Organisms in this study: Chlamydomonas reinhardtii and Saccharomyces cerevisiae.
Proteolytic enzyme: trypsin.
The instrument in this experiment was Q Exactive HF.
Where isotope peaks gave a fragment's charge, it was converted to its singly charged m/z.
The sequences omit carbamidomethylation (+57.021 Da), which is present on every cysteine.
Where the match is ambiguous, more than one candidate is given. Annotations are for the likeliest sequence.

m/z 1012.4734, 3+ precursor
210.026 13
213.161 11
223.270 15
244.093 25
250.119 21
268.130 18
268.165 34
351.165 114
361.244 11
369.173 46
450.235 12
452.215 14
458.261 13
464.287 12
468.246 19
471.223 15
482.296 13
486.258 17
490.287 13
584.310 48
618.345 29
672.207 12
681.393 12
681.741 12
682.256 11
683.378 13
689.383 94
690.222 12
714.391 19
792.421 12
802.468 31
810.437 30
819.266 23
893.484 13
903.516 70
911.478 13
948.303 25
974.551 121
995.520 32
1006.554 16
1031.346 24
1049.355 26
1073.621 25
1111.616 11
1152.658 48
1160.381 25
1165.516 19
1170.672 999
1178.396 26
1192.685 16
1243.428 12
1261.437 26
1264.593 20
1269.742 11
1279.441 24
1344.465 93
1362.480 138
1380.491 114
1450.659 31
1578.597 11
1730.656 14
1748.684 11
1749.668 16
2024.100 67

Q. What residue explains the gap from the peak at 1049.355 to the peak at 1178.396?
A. A difference of 129.041 is observed; it matches glutamate (E), residue mass 129.043.

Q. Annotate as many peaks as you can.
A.
361.244 → y3
490.287 → y4
618.345 → y5
689.383 → y6
802.468 → y7
903.516 → y8
974.551 → y9
1073.621 → y10
1170.672 → y11
1269.742 → y12
690.222 → b7
819.266 → b8
948.303 → b9
1049.355 → b10
1178.396 → b11
1279.441 → b12
1380.491 → b13
1578.597 → b15
1152.658 → y11-H2O
672.207 → b7-H2O
1031.346 → b10-H2O
1160.381 → b11-H2O
1261.437 → b12-H2O
1362.480 → b13-H2O
268.165 → internal PVA
482.296 → internal PVATI
486.258 → internal PTSTV

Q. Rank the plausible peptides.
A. GSGEDDEEETETTPTSTVPVATIAQETLK (99%)

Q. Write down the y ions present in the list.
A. y3, y4, y5, y6, y7, y8, y9, y10, y11 and y12.

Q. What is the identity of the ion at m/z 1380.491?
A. The peak at m/z 1380.491 is the ion b13, which here means the first 13 residues (GSGEDDEEETETT), charge 1+.